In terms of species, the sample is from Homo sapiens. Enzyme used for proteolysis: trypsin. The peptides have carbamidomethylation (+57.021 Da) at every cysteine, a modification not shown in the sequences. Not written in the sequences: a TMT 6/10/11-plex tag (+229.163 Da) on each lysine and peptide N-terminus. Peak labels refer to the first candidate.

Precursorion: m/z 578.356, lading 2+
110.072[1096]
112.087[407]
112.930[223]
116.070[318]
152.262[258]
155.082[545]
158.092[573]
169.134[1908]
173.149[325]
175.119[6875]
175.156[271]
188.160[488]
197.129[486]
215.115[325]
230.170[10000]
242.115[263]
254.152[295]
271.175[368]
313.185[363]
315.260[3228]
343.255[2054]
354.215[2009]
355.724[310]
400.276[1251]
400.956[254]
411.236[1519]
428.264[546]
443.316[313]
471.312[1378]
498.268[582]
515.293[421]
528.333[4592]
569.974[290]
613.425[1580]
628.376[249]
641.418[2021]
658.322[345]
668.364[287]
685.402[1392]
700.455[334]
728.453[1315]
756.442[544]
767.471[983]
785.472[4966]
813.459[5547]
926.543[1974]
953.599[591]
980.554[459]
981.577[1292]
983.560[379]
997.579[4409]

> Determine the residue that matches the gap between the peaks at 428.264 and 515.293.
The separation is 87.029, consistent with serine (S) at residue mass 87.032.

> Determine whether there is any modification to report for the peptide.
None to report.

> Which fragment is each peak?
175.119 y1
428.264 y4
515.293 y5
628.376 y6
685.402 y7
756.442 y8
813.459 y9
343.255 b1
400.276 b2
471.312 b3
528.333 b4
641.418 b5
728.453 b6
785.472 b7
158.092 y1-17
354.215 y3-17
411.236 y4-17
498.268 y5-17
315.260 a1
443.316 a3
613.425 a5
700.455 a6
155.082 int(GP)
169.134 int(PV-28)
197.129 int(PV)
242.115 int(SGP)
254.152 int(GPV)
112.087 immonium R-17
230.170 intact tag

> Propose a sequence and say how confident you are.
LGAGISGPVR, very high

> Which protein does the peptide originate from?
MAP kinase-activated protein kinase 5 (MAPKAPK5, Q8IW41), residues 28 to 37.

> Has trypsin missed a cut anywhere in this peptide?
Zero missed sites.

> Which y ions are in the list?
y1, y4, y5, y6, y7, y8 and y9.